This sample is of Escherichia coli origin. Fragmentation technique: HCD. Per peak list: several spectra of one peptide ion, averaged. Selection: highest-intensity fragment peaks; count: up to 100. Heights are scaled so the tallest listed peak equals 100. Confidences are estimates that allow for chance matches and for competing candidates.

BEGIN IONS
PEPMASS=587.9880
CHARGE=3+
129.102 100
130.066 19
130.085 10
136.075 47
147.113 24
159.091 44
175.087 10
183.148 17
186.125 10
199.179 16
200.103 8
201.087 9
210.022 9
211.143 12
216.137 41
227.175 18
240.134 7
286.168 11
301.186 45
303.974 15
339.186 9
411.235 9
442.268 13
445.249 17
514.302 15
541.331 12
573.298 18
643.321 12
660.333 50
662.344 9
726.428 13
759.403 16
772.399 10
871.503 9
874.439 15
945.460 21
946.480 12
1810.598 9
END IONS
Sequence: IIVSQLYADVSQGNVR, 0.99
Intensity explained: 34%; Bond coverage: 8 of 15; From protein: Uncharacterized lipoprotein YajG (yajG, P0ADA5); Species: Escherichia coli
Identified fragments:
m/z 136.075: imm. Y
m/z 199.179: a(2)
m/z 227.175: b(2)
m/z 445.249: y(4)
m/z 541.331: b(5)
m/z 573.298: y(5)
m/z 643.321: y(6)-NH3
m/z 660.333: y(6)
m/z 759.403: y(7)
m/z 871.503: b(8)-NH3
m/z 874.439: y(8)
m/z 945.460: y(9)